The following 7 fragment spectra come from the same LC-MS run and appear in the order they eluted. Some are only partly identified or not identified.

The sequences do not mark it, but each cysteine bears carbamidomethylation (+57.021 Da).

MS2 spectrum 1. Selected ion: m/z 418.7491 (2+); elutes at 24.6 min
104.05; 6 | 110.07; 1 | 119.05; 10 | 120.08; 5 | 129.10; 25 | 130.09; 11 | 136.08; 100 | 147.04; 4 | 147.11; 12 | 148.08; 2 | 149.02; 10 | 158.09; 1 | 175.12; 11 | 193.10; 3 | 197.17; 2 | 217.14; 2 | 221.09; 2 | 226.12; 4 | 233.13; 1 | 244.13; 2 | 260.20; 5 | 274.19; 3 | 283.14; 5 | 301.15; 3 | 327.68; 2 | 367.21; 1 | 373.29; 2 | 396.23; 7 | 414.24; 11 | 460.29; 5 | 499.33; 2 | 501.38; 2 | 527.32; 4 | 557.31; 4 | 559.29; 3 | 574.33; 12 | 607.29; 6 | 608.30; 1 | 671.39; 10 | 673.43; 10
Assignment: YGDKLLK
Confidence: near certain
Other candidates: none close
Mods: none; Calculated monoisotopic mass: 835.4804 Da; Mass error: +3.9 ppm; Measured neutral mass: 835.484 Da
Annotation:
| m/z | ion |
|---|---|
| 129.10 | y1-H2O+ |
| 130.09 | y1-NH3+ |
| 136.08 | Imm-Y |
| 147.11 | y1+ |
| 193.10 | a2+ |
| 221.09 | b2+ |
| 244.13 | internal DK |
| 260.20 | y2+ |
| 301.15 | internal GDK |
| 373.29 | y3+ |
| 414.24 | internal GDKL |
| 501.38 | y4+ |
| 559.29 | b5-H2O+ |
| 673.43 | y6+ |

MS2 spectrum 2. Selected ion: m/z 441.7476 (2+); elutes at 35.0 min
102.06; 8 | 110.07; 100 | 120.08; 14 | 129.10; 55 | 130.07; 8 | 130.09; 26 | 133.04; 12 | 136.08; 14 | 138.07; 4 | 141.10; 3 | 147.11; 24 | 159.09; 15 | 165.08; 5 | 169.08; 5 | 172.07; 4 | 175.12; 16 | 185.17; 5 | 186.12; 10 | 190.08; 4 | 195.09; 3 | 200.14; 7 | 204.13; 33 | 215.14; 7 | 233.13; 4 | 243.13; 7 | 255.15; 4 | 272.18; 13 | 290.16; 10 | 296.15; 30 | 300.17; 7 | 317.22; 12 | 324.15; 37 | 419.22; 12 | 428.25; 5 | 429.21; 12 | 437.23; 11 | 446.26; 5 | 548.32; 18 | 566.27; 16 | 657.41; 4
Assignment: HWIEIGK
Confidence: near certain
Other candidates: none close
Mods: none; Calculated monoisotopic mass: 881.4759 Da; Mass error: +5.3 ppm; Measured neutral mass: 881.481 Da
Annotation:
| m/z | ion |
|---|---|
| 102.06 | Imm-E |
| 110.07 | Imm-H |
| 129.10 | y1-H2O+ |
| 130.09 | y1-NH3+ |
| 147.11 | y1+ |
| 159.09 | Imm-W |
| 186.12 | y2-H2O+ |
| 204.13 | y2+ |
| 215.14 | internal IE-CO |
| 243.13 | internal IE |
| 272.18 | internal WI-CO |
| 296.15 | a2+ |
| 300.17 | internal WI |
| 317.22 | y3+ |
| 324.15 | b2+ |
| 419.22 | b3-H2O+ |
| 428.25 | y4-H2O+ |
| 429.21 | internal WIE |
| 437.23 | b3+ |
| 446.26 | y4+ |
| 566.27 | b4+ |

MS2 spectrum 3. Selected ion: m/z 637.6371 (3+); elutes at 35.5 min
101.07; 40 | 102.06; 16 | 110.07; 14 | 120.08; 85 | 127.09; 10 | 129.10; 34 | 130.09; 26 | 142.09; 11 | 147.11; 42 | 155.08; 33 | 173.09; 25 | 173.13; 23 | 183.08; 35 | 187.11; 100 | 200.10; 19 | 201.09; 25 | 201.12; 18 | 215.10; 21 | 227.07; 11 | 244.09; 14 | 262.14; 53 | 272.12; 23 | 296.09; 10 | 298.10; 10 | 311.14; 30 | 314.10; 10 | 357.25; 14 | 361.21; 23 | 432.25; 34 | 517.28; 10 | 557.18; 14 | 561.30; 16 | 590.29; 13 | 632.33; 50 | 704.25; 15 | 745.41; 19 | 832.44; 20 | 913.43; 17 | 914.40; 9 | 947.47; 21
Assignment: LNNEDSIEMFKGDRDK
Confidence: toss-up
Other candidates: none close
Measured neutral mass: 1909.889 Da
Annotation:
| m/z | ion |
|---|---|
| 102.06 | Imm-E |
| 120.08 | Imm-F |
| 129.10 | y1-H2O+ |
| 130.09 | y1-NH3+ |
| 147.11 | y1+ |
| 262.14 | y2+ |
| 590.29 | y5+ |
Further peaks fit a co-eluting peptide: EAQDSLAEAVDK/2 at m/z 638.31, with b2+ 201.09, y3+ 361.21, y4+ 432.25, y6+ 632.33, y7+ 745.41, y8+ 832.44, y9+ 947.47

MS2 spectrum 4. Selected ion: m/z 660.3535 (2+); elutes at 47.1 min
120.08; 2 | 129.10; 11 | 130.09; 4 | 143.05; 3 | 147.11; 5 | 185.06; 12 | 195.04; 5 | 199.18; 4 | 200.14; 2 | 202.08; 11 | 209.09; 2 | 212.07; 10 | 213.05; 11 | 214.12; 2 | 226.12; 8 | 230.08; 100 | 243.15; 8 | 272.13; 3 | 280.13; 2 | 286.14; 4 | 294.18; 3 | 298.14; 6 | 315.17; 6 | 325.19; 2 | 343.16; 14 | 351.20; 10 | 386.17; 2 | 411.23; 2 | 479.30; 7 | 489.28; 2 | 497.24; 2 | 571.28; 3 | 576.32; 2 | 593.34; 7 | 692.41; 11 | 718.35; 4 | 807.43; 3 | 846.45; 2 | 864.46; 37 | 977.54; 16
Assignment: DNLLGDVNKGFK
Confidence: near certain
Other candidates: none close
Mods: none; Calculated monoisotopic mass: 1318.6881 Da; Mass error: +3.3 ppm; Measured neutral mass: 1318.692 Da
Annotation:
| m/z | ion |
|---|---|
| 120.08 | Imm-F |
| 129.10 | y1-H2O+ |
| 130.09 | y1-NH3+ |
| 147.11 | y1+ |
| 202.08 | a2+ |
| 212.07 | b2-H2O+ |
| 213.05 | b2-NH3+ |
| 214.12 | internal VN |
| 230.08 | b2+ |
| 243.15 | internal NK |
| 272.13 | internal GDV |
| 286.14 | internal LGD |
| 294.18 | y2+ |
| 315.17 | a3+ |
| 343.16 | b3+ |
| 351.20 | y3+ |
| 386.17 | internal GDVN |
| 479.30 | y4+ |
| 489.28 | y9++ |
| 576.32 | y5-NH3+ |
| 593.34 | y5+ |
| 692.41 | y6+ |
| 807.43 | y7+ |
| 846.45 | y8-H2O+ |
| 864.46 | y8+ |
| 977.54 | y9+ |

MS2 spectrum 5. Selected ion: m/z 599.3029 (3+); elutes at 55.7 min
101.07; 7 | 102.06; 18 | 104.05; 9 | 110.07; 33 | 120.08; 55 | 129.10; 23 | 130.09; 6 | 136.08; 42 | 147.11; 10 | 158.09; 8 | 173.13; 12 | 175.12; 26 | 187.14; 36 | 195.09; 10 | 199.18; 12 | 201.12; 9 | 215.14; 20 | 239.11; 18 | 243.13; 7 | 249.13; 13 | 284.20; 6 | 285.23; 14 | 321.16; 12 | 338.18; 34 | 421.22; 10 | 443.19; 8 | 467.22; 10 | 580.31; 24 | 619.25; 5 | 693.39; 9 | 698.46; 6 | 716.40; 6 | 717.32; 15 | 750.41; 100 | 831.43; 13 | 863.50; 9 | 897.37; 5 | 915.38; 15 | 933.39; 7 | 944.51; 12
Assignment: HTLSYDESIGLLEYR
Confidence: near certain
Other candidates: none close
Mods: none; Calculated monoisotopic mass: 1794.8788 Da; Mass error: +4.5 ppm; Measured neutral mass: 1794.887 Da
Annotation:
| m/z | ion |
|---|---|
| 102.06 | Imm-E |
| 110.07 | Imm-H |
| 136.08 | Imm-Y |
| 158.09 | y1-NH3+ |
| 173.13 | internal LS-CO |
| 175.12 | y1+ |
| 187.14 | internal TL-CO |
| 201.12 | internal LS |
| 215.14 | internal TL |
| 239.11 | b2+ |
| 243.13 | internal LE |
| 284.20 | internal IGL |
| 321.16 | y2-NH3+ |
| 338.18 | y2+ |
| 421.22 | b4-H2O+ |
| 467.22 | y3+ |
| 580.31 | y4+ |
| 693.39 | y5+ |
| 717.32 | b6+ |
| 750.41 | y6+ |
| 863.50 | y7+ |
| 915.38 | b8-H2O+ |
| 933.39 | b8+ |

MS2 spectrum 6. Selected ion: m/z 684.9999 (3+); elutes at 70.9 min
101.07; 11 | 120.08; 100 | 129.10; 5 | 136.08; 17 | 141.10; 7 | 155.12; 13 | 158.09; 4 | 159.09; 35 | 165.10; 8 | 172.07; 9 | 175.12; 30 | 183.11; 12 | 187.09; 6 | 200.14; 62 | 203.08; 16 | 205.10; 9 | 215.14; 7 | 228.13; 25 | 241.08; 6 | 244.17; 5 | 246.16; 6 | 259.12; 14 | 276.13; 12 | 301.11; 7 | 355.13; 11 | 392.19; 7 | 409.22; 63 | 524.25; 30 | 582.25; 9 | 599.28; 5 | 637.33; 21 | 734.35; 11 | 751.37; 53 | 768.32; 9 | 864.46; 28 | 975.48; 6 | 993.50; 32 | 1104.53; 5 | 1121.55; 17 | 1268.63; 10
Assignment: NIGNEAWFQELNIDYAR
Confidence: near certain
Other candidates: none close
Mods: none; Calculated monoisotopic mass: 2051.9701 Da; Mass error: +3.8 ppm; Measured neutral mass: 2051.978 Da
Annotation:
| m/z | ion |
|---|---|
| 101.07 | Imm-Q |
| 120.08 | Imm-F |
| 136.08 | Imm-Y |
| 158.09 | y1-NH3+ |
| 159.09 | Imm-W |
| 172.07 | internal GN |
| 175.12 | y1+ |
| 200.14 | a2+ |
| 228.13 | b2+ |
| 246.16 | y2+ |
| 276.13 | internal FQ |
| 301.11 | internal GNE |
| 392.19 | y3-NH3+ |
| 409.22 | y3+ |
| 524.25 | y4+ |
| 582.25 | b6-NH3+ |
| 599.28 | b6+ |
| 637.33 | y5+ |
| 734.35 | y6-NH3+ |
| 751.37 | y6+ |
| 768.32 | b7-NH3+ |
| 864.46 | y7+ |
| 975.48 | y8-H2O+ |
| 993.50 | y8+ |
| 1104.53 | y9-NH3+ |
| 1121.55 | y9+ |
| 1268.63 | y10+ |

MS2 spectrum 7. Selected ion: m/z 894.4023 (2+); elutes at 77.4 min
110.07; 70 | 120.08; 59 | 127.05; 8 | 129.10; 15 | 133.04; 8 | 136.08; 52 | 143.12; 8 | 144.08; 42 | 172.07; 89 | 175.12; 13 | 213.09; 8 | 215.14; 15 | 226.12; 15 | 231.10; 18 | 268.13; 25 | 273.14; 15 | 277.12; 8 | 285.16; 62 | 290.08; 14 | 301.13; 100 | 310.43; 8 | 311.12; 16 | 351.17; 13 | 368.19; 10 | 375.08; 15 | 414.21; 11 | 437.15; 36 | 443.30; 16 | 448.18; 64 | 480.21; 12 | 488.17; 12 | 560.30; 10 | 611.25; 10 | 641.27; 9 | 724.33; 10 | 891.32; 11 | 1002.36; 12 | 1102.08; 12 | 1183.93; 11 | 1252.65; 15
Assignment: NGLTEICEFIYHYE
Confidence: very likely
Other candidates: none close
Mods: only the fixed ones; Calculated monoisotopic mass: 1786.7872 Da; Mass error: +1.6 ppm; Measured neutral mass: 1786.790 Da
Annotation:
| m/z | ion |
|---|---|
| 110.07 | Imm-H |
| 120.08 | Imm-F |
| 133.04 | Imm-C(cam) |
| 136.08 | Imm-Y |
| 144.08 | a2+ |
| 172.07 | b2+ |
| 213.09 | internal TE-H2O |
| 215.14 | internal LT |
| 231.10 | internal TE |
| 268.13 | b3-NH3+ |
| 273.14 | internal YH-CO |
| 277.12 | internal EF |
| 285.16 | b3+ |
| 290.08 | internal CE |
| 301.13 | internal YH |
| 311.12 | y2+ |
| 368.19 | b4-H2O+ |
| 414.21 | internal IYH |
| 437.15 | internal CEF |
| 448.18 | y3+ |
| 611.25 | y4+ |
| 724.33 | y5+ |

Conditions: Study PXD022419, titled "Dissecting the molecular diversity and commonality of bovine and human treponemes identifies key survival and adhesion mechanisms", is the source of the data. Recorded for this sample: material: cell pellet. enzyme=trypsin. Instrument for these spectra: Q Exactive.